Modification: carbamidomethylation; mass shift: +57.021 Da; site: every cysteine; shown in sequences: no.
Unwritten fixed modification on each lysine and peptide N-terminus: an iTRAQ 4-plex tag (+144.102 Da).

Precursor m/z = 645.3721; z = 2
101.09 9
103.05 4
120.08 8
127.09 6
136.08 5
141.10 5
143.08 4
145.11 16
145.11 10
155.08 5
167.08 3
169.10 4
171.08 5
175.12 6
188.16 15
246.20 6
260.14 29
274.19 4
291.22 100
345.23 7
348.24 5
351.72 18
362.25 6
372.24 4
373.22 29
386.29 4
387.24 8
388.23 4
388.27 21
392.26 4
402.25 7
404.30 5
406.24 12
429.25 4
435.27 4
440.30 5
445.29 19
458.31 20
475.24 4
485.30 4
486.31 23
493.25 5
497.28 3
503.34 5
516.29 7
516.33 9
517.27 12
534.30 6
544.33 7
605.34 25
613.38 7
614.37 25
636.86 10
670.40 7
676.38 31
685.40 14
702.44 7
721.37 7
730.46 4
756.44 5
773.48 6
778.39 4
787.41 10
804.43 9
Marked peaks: 143.08: int AA | 260.14: b1+ | 274.19: y1-NH3+ | 291.22: y1+ | 345.23: a2+ | 373.22: b2+ | 388.23: y2-H2O+ | 406.24: y2+ | 458.31: a3+ | 486.31: b3+ | 516.29: y3-H2O+ | 517.27: y3-NH3+ | 534.30: y3+ | 605.34: y4+ | 614.37: b4+ | 636.86: p-NH3++ | 676.38: y5+ | 685.40: b5+ | 756.44: b6+ | 787.41: y6-NH3+ | 804.43: y6+
Call: DLLQAAQDK
Confidence in the match: probable
Mods: only the fixed ones
Molecular formula: C50[13C]6H96N14[15N]2O18
Explained intensity: 56%
Bonds covered: 8 of 8
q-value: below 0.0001
Taxon: Homo sapiens
Neutral mass: 1288.730 Da
Stretches of unproven order: none

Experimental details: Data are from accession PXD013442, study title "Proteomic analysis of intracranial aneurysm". The sample was prepared from Homo sapiens. Pooled tissue disrupted in liquid nitrogen, lysed in 0.5% SDS/100 mM TEAB, BCA assay; serum pooled and depleted with MARS-14 column; iTRAQ labelling; LC-MS/MS on LTQ Orbitrap. Conditions of this sample: material: brain vessel tissue; groups in itraq mix: control and three intracranial aneurysm subgroups (pooled). Proteins were proteolysed with trypsin. Data were collected with HCD fragmentation on LTQ Orbitrap.